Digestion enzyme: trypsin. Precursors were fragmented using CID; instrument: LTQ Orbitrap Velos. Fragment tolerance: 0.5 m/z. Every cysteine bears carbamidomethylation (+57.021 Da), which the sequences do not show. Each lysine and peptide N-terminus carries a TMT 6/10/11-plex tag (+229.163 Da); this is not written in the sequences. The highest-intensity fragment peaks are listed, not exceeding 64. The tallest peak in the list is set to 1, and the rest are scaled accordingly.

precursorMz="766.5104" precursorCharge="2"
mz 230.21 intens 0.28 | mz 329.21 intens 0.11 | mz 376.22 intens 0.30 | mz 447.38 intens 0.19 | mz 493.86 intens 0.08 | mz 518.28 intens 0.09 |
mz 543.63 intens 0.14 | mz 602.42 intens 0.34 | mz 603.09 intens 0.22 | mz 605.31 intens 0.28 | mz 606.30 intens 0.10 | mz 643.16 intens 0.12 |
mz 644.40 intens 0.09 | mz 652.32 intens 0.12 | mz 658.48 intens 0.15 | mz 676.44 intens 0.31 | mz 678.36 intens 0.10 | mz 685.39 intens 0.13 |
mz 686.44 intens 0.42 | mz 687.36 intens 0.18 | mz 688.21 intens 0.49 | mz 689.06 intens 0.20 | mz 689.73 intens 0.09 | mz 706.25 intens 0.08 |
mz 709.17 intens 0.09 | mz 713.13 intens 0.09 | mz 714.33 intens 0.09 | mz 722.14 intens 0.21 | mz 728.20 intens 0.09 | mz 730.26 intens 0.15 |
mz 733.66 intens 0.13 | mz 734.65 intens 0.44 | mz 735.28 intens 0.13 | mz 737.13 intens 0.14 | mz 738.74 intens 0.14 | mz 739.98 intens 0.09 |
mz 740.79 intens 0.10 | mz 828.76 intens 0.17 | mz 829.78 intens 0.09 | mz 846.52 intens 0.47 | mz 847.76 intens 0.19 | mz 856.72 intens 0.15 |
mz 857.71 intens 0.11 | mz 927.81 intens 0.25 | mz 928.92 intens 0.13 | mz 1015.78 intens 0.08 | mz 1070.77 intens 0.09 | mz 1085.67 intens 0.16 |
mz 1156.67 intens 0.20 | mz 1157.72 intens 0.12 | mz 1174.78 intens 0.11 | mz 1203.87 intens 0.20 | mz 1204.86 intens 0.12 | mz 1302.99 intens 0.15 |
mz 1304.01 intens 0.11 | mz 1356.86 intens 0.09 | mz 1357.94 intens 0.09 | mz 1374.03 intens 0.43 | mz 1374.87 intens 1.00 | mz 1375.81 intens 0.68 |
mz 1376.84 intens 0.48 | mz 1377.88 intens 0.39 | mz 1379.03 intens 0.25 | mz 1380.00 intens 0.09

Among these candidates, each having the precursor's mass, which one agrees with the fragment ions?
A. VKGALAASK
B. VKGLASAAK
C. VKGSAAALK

Answer: B, VKGLASAAK. Ion matches (b and y): 9 for A, 15 for B and 7 for C.

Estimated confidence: confident, 99%
Matched peaks: y1 = 376.22, y2 = 447.38, y3 = 518.28, y4 = 605.31, y5 = 676.44, y7 = 846.52, y8 = 1203.87, y8(2+) = 602.42, b1 = 329.21, b2 = 686.44, b4 = 856.72, b5 = 927.81, b7 = 1085.67, b8 = 1156.67, a2 = 658.48, y4+i = 606.30, b2+i = 687.36, b5+i = 928.92, b8+i = 1157.72, y8+i = 1204.86